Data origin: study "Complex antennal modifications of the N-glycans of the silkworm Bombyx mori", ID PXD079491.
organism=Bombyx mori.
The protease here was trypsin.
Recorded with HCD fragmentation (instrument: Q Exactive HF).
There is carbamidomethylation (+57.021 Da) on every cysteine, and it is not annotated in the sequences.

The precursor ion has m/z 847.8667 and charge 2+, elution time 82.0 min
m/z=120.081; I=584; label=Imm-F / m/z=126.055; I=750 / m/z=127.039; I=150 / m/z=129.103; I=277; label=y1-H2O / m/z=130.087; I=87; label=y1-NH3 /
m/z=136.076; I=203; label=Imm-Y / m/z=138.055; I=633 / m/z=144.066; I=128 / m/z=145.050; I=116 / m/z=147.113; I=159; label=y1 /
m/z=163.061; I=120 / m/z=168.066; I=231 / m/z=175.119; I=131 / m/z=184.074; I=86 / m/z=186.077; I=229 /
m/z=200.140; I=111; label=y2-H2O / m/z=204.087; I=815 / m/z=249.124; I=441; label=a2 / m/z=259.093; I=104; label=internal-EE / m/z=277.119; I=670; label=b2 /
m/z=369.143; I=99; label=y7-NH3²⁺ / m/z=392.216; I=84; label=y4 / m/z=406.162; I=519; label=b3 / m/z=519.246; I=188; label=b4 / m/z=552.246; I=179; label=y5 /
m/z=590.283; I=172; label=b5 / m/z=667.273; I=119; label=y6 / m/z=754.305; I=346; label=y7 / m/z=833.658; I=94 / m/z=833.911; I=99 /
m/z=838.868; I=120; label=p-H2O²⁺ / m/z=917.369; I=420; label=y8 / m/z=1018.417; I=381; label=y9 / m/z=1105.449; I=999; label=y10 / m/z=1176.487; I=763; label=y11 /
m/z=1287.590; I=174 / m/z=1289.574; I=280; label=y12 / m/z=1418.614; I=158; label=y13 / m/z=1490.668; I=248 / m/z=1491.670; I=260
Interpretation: FEELASTYSDCSSAK
How sure: 99%
Competing matches: none close
Monoisotopic mass: 1693.7141 Da | Protein: Peptidyl-prolyl cis-trans isomerase (692898, Q2F5X0)